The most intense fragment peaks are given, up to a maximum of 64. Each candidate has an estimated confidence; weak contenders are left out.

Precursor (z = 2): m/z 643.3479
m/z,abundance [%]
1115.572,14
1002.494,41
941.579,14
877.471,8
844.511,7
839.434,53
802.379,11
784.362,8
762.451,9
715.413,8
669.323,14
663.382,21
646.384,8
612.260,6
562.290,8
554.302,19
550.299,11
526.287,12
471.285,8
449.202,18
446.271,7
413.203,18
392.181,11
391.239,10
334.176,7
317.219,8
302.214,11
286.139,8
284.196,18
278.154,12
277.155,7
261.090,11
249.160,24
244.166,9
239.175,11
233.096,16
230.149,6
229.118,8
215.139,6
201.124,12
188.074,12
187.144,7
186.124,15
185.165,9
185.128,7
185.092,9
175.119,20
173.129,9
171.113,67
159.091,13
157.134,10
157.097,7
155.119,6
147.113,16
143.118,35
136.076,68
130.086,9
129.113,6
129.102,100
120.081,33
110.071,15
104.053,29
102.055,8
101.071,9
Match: VALYGIDFLM(ox)K - confident, 99%
Chemical formula: C61H96N12O16S | Calculated monoisotopic mass: 1284.6788 Da | Precursor mass error: +1.9 ppm | Intensity explained: 60% | Cleavages seen: 6 of 10 | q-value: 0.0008 | Measured neutral mass: 1284.681 Da
Fragment assignments: y1 = 147.113, y4 = 554.302, y5 = 669.323, y7 = 839.434, y8 = 1002.494, y9 = 1115.572, b2 = 171.113, b3 = 284.196, y1-H2O = 129.102, y1-NH3 = 130.086, y2-CH4SO = 230.149, a2 = 143.118, int(AL-CO) = 157.134, int(AL) = 185.128, int(ID-CO) = 201.124, int(ID) = 229.118, int(LY-CO) = 249.160, int(LY) = 277.155, int(GID) = 286.139, int(LYG) = 334.176, int(YGID) = 449.202, M immonium = 104.053, F immonium = 120.081, Y immonium = 136.076

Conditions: Proteins were subjected to digestion with trypsin. The mass spectrometer used was Q Exactive HF, with HCD as the fragmentation method.